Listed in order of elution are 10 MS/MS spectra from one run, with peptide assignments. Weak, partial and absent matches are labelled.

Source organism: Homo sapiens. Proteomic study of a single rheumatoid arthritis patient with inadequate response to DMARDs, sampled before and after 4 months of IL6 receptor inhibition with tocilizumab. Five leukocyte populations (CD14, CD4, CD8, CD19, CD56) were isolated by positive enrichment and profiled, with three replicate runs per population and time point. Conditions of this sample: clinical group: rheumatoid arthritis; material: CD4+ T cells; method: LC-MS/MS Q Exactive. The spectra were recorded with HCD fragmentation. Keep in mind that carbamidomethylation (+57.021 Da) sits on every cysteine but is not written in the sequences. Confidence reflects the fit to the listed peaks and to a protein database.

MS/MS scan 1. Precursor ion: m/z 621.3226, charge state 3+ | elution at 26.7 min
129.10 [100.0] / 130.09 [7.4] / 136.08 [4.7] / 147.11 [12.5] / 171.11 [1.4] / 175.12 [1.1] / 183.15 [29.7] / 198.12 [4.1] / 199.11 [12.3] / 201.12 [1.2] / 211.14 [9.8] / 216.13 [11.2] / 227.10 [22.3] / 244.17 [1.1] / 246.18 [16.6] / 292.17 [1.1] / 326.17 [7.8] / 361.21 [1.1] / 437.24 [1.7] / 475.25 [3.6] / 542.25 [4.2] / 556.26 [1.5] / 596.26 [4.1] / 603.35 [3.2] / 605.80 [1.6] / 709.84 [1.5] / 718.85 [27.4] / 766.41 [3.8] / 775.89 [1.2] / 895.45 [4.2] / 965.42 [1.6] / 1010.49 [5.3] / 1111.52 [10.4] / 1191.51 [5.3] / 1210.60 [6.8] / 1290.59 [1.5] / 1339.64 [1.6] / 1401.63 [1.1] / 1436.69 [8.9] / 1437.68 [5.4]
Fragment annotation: y1 (147.11); y2 (246.18); y3 (361.21); y4 (475.25); y5 (603.35); y6 (766.41); y7 (895.45); y8 (1010.49); y9 (1111.52); y9++ (556.26); y10 (1210.60); y10++ (605.80); y11 (1339.64); y12 (1436.69); y12++ (718.85); b2 (216.13); y1-H2O (129.10); y1-NH3 (130.09); y12-H2O++ (709.84); b2-H2O (198.12); b2-NH3 (199.11); int PL-CO (183.15); int VT (201.12); int PL (211.14); int PE (227.10); int YK (292.17); int PEV (326.17); int PLPE (437.24); int PEVTD (542.25); immonium Y (136.08)
Proposed peptide: SKPLPEVTDEYKNDVK
Conf.: firm
Calculated mass: 1860.9469 Da

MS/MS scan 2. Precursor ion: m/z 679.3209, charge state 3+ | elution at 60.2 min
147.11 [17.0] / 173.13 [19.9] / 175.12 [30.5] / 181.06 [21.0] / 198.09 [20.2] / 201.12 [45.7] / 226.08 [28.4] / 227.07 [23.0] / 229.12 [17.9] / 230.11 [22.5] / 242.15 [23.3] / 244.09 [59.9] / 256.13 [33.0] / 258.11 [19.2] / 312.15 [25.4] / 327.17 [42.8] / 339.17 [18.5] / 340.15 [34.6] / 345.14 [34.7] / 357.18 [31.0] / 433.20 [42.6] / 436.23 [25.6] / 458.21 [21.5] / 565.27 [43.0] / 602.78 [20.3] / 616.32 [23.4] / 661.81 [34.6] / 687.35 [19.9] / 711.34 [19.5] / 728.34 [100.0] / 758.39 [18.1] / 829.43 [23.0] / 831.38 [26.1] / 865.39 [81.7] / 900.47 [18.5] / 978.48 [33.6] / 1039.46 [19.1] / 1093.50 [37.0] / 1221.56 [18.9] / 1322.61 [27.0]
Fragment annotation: y1 (175.12); y3 (436.23); y4 (565.27); y5 (728.34); y6 (865.39); y6++ (433.20); y7 (978.48); y8 (1093.50); y9 (1221.56); y10 (1322.61); y10++ (661.81); y11++ (711.34); b2 (244.09); b3 (357.18); y9-NH3++ (602.78); y13-NH3++ (831.38); b2-H2O (226.08); b2-NH3 (227.07); b3-H2O (339.17); b3-NH3 (340.15); b9-H2O (1039.46); int VT-CO (173.13); int VT (201.12); int DL (229.12); int TQ (230.11); int LQ (242.15); int QE (258.11); int TQD (345.14)
Proposed peptide: QDLQEVTQDLHYENFR at M+1
Conf.: good
Calculated mass: 2033.9443 Da

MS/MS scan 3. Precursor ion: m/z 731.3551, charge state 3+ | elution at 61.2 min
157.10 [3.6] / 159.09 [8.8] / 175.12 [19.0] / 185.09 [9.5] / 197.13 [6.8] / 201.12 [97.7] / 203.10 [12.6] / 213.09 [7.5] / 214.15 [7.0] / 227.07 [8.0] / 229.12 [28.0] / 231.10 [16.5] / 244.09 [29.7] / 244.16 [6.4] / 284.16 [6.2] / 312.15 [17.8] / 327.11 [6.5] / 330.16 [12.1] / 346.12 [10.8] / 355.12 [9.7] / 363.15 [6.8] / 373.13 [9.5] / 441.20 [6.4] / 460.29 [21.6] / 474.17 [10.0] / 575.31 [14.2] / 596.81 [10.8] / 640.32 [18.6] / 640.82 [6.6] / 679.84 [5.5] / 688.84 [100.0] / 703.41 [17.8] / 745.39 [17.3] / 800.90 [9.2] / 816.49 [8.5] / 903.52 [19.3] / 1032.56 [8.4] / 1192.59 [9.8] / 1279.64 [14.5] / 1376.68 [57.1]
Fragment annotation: y1 (175.12); y4 (460.29); y5 (575.31); y6 (703.41); y7 (816.49); y8 (903.52); y9 (1032.56); y10 (1192.59); y10++ (596.81); y11 (1279.64); y11++ (640.32); y12 (1376.68); y12++ (688.84); y13++ (745.39); b2 (229.12); b3 (330.16); y12-H2O++ (679.84); y14-NH3++ (800.90); b3-H2O (312.15); b4-H2O (441.20); a2 (201.12); int PS-CO (157.10); int PS (185.09); int TE-CO (203.10); int TE-H2O (213.09); int TE (231.10); int DQ (244.09); int TED (346.12); int EDQ-H2O (355.12); int EDQ (373.13)
Proposed peptide: DLTEDQLPSCESLKDTIAR at M+1
Conf.: good
Calculated mass: 2190.0474 Da

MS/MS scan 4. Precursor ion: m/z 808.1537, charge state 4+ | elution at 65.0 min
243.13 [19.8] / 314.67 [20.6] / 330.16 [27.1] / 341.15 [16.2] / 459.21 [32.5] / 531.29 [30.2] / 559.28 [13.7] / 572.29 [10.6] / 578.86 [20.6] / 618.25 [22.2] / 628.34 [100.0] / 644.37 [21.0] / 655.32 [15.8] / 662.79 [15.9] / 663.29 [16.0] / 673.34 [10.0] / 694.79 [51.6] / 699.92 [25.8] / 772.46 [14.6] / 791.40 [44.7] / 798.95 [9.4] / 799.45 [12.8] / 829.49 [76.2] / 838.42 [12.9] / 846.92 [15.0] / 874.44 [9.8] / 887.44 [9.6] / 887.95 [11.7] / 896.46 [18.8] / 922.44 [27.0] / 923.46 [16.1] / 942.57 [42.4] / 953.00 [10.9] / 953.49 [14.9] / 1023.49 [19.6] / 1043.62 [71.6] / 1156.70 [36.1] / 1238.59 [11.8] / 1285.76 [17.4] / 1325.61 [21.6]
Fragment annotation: y5 (531.29); y6 (628.34); y6++ (314.67); y7 (791.40); y8 (922.44); y9 (1023.49); y12 (1238.59); y13 (1325.61); b5 (618.25); b7 (887.44); b14++ (846.92); b15++ (896.46); b16++ (953.00); b16++ 13C (953.49)
Proposed peptide: KCDVDIRKDLYANTVLSGGTTMYPGIADR
Conf.: good
Calculated mass: 3228.5907 Da

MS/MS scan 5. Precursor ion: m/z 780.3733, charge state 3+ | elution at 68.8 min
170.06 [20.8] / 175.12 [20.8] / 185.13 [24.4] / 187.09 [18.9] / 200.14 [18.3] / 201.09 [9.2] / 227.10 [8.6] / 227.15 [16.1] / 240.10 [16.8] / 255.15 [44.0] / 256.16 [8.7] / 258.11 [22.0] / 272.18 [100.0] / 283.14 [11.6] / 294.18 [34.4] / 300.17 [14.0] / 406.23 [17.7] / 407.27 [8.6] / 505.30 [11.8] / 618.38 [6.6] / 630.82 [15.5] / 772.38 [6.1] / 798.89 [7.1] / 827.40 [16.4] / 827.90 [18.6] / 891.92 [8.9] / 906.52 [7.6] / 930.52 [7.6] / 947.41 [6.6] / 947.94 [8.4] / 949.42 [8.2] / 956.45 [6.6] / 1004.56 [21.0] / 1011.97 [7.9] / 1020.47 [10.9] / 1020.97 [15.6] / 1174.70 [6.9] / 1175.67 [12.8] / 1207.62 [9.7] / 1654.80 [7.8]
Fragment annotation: y2 (294.18); y7 (906.52); y9 (1207.62); y12++ (798.89); y13++ (827.40); y14++ (891.92); y16++ (1020.47); b2 (300.17); a2 (272.18); y13++ 13C (827.90); y16++ 13C (1020.97)
Proposed peptide: WIEQEGPEYWDRNTQIFK
Conf.: good
Calculated mass: 2338.1018 Da

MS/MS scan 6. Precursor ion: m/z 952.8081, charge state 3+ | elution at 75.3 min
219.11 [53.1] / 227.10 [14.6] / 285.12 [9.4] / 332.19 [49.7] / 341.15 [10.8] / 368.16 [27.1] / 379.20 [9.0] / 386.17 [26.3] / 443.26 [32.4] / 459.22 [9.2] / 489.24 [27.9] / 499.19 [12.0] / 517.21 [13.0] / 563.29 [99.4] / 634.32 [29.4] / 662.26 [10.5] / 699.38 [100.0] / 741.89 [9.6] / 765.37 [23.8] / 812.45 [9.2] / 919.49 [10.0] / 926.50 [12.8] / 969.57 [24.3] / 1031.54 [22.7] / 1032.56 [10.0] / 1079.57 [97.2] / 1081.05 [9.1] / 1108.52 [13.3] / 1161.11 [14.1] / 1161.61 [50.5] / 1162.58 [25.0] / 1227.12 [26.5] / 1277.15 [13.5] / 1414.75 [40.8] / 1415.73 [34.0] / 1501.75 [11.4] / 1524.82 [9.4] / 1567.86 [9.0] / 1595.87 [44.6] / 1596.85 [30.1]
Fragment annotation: y3 (379.20); y5 (563.29); y6 (634.32); y9 (919.49); y10 (1032.56); y11 (1161.61); y20++ (1079.57); y21++ (1161.11); y23++ (1277.15); b4-H2O (285.12); b5-H2O (386.17); b6-H2O (517.21)
Proposed peptide: SGGTTMYPGIADRMQKEITALAPSTMK at M+1
Conf.: good
Calculated mass: 2854.4027 Da

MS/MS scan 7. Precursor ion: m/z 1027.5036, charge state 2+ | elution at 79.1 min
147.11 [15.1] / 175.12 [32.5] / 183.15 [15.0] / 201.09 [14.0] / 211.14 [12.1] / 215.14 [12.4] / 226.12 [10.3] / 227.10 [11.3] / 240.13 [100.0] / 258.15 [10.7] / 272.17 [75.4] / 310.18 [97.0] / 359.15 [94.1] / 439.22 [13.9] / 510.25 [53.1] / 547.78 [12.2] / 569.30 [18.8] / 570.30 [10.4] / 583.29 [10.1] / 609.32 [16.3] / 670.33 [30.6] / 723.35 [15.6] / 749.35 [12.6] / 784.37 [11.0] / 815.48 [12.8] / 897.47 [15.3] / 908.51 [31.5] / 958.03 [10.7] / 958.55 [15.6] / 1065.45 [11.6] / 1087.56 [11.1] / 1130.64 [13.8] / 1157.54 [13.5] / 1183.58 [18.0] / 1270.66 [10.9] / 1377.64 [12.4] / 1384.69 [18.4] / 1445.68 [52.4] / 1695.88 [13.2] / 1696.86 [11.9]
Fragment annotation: y2 (310.18); y3 (439.22); y4 (510.25); y5 (609.32); y10 (1157.54); y12 (1384.69); y15 (1695.88); b3 (359.15); b5 (569.30); b6 (670.33); b7 (784.37); b8 (897.47); b11 (1183.58); b13 (1445.68); b13++ (723.35); b2-H2O (226.12); b2-NH3 (227.10); b10-H2O++ (547.78); b11-H2O++ (583.29); int PL-CO (183.15); int AE (201.09); int PL (211.14); int LT (215.14); int EK-H2O (240.13); int EK (258.15)
Proposed peptide: KDDPLTNLNTAFDVAEKY
Conf.: firm
Calculated mass: 2053.0004 Da

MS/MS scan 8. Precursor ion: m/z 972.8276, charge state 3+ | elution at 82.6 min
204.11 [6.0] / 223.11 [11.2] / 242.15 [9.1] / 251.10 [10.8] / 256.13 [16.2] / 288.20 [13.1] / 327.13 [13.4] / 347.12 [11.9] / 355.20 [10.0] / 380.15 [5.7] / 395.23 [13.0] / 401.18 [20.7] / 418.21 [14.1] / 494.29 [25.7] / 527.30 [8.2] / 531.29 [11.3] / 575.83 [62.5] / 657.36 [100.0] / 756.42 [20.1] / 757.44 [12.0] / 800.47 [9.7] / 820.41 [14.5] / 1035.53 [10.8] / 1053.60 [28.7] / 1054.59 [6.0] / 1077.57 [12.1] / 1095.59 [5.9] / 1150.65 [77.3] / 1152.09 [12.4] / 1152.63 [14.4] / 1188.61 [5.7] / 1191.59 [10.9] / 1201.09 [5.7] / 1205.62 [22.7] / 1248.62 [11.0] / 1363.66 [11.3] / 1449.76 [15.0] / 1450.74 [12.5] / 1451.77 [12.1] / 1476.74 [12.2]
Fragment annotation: y7 (657.36); y8 (756.42); y11 (1053.60); y11++ (527.30); y12 (1150.65); y12++ (575.83); b3 (401.18); int PTG (256.13); int PGGD (327.13); int WC (347.12); int PPTV (395.23); int PPTVV (494.29); int PTGFK (531.29)
Proposed peptide: VDWCPTGFKVGINYQPPTVVPGGDLAK at M+1
Conf.: tentative

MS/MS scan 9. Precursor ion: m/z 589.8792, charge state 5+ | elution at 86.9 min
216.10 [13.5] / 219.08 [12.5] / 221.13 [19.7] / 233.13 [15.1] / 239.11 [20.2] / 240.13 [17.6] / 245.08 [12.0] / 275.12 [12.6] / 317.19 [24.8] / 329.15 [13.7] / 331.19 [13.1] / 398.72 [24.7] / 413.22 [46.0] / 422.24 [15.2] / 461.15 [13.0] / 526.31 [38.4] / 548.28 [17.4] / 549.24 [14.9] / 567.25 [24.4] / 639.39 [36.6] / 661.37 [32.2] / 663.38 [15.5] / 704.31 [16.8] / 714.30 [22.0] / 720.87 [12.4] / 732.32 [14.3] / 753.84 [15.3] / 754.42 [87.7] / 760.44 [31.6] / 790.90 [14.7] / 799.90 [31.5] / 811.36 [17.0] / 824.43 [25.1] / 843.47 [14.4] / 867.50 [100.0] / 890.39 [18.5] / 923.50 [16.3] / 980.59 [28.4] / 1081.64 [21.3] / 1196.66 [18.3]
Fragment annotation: y2 (329.15); y4 (567.25); y5 (704.31); y6 (890.39); y11++ (753.84); y12++ (811.36); b8 (923.50); y4-H2O (549.24); y4-H2O++ (275.12); a2 (233.13)
Proposed peptide: YPIEHGIITNWDDMEKIWHHTFY
Conf.: good
Calculated mass: 2944.3643 Da

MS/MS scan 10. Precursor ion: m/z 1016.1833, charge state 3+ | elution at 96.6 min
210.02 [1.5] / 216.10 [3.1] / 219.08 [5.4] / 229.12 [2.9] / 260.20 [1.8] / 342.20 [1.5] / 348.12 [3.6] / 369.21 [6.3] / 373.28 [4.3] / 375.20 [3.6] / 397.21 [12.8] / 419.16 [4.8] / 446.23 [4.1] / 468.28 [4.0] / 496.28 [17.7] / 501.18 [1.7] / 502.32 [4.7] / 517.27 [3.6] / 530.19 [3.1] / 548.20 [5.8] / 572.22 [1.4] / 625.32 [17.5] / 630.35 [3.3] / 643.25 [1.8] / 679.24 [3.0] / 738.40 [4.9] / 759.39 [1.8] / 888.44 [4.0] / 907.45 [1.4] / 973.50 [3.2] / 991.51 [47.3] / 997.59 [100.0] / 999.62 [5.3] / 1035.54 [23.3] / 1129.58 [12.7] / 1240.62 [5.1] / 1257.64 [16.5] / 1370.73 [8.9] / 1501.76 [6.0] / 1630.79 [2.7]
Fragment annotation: y3 (375.20); y4 (446.23); y5 (517.27); y6 (630.35); y7 (759.39); y8 (888.44); y10 (1129.58); y11 (1257.64); y12 (1370.73); y13 (1501.76); y14 (1630.79); y11-NH3 (1240.62); y16-NH3++ (907.45); int SME (348.12); int SMEA (419.16)
Proposed peptide: KENEKKLKSMEAEMIQLQEELAAAER
Conf.: good
Calculated mass: 3045.5475 Da